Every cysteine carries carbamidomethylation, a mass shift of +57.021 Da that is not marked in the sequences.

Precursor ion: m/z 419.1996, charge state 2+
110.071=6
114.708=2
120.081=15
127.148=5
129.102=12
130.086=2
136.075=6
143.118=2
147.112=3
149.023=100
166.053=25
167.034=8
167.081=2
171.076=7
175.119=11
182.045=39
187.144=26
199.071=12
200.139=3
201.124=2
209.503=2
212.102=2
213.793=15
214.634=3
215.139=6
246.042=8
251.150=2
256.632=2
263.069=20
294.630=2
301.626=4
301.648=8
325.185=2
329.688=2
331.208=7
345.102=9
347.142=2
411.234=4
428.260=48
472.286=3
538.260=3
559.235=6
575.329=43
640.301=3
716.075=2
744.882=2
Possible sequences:
- DM(ox)FPGVR: secure
Modified residues: oxidation on M2
Elemental formula: C36H56N10O11S
Monoisotopic mass: 836.3851 Da
Explained intensity: 33%
Bonds covered: 4 of 6
Stretches of unproven order: D1-M2, G5-V6
Ions assigned: 120.081 = imm(F); 175.119 = y1; 199.071 = b2-CH4SO; 214.634 = y4++; 263.069 = b2; 331.208 = y3; 411.234 = y4-NH3; 428.260 = y4; 575.329 = y5

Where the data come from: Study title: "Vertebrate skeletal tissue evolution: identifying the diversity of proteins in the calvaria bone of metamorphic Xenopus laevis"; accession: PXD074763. Derived from Xenopus laevis. The study characterises the protein composition of calvaria (frontoparietal) bone from metamorphic Xenopus laevis tadpoles, to compare variation between sister proteins produced by gene duplication. Bone matrix proteins were extracted sequentially with guanidine (E1) and then EDTA (E2) and analysed by shotgun proteomics. Recorded for this sample: material: calvaria bone (frontoparietal); time: stage NF60 (metamorphic tadpole). The digestion used trypsin. Which instrument? Q Exactive HF-X. Where isotope peaks gave a fragment's charge, it was converted to its singly charged m/z.